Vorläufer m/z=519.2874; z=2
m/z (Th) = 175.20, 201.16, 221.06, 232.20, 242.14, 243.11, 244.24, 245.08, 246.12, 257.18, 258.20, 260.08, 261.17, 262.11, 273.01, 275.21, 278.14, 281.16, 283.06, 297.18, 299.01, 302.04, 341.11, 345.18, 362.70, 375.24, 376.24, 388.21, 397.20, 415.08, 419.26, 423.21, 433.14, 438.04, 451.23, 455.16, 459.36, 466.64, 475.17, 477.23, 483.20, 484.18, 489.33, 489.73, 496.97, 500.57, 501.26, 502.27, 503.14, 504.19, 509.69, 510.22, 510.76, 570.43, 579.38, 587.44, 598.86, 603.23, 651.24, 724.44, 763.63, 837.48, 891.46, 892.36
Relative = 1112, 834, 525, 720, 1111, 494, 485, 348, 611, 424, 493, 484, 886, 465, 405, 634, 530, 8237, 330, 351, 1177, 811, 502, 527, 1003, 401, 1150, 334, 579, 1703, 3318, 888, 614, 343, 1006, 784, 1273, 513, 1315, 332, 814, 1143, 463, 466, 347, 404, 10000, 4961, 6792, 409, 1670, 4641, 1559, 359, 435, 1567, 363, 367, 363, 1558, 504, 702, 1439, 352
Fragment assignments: 275.21 y2; 388.21 y3; 459.36 y4; 587.44 y5; 724.44 y6; 362.70 y6(2+); 837.48 y7; 419.26 y7(2+); 201.16 b2; 451.23 b4; 579.38 b5; 891.46 b8; 257.18 y2-18; 258.20 y2-17; 570.43 y5-17; 510.22 precursor-18(2+); 892.36 b8 13C
Assignment: AELHQALQK (prob. 0.99)
PTMs: none
Calculated mass: 1036.5665 Da
Matched intensity: 26%
Bond coverage: 7 of 8
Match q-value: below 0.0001
From protein: EF-hand domain-containing protein (AB1Y20_002503, A0AB34J852)
Location: 236-244
Protein's organism: Prymnesium parvum
Measured neutral mass: 1036.560 Da
Residues whose order the peaks leave open: A1-E2

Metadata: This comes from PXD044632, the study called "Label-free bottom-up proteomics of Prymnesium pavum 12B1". Species sampled: Prymnesium parvum. The sample: strain: 12B1; material: lyophilized cell pellet; extract: tryptic peptides (urea/SDS lysate). Protease used: trypsin. Precursors were fragmented using CID; instrument: Orbitrap Fusion. Low-resolution MS/MS; allow 0.5 m/z on fragment masses.